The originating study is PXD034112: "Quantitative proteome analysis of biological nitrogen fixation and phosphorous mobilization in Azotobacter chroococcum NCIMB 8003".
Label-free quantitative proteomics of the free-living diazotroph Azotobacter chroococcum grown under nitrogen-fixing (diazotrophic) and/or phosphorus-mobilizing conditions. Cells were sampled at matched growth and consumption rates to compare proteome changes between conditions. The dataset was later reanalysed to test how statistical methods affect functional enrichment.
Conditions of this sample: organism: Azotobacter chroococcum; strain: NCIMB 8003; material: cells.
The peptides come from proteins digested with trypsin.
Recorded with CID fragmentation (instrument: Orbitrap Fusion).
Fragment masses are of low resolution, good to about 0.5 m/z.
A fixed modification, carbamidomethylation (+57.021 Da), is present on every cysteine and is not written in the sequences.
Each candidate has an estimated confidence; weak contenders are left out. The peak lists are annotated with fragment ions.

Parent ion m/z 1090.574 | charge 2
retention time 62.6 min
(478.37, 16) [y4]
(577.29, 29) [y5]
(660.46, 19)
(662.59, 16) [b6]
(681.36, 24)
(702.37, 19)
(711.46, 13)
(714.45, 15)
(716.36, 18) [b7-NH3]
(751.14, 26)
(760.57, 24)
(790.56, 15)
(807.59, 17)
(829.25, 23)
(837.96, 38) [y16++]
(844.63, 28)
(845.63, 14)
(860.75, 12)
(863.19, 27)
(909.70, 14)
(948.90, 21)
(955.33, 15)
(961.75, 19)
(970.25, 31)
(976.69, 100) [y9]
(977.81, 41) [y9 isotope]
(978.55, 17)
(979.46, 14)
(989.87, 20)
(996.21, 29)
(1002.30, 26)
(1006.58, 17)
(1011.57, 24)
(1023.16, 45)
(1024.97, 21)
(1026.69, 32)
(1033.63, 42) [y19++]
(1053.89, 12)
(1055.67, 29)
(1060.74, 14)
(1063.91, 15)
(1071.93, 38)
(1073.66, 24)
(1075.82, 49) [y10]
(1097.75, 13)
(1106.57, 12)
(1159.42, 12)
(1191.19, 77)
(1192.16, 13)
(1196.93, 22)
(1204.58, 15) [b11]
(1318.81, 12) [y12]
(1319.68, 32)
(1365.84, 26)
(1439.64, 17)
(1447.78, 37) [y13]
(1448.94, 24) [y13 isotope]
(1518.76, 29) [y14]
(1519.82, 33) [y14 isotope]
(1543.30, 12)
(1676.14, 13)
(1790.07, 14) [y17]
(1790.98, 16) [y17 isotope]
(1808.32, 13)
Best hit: NLYDGVAEKDVNTALVMTAR - 0.99
PTMs: none; Elemental formula: C93H154N26O32S; Monoisotopic mass: 2179.0943 Da; Explained intensity: 34%; Bonds covered: 10 of 19; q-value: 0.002; Residues whose order the peaks leave open: L2-Y3, G5-V6, K9-D10, N12-L15, M17-R20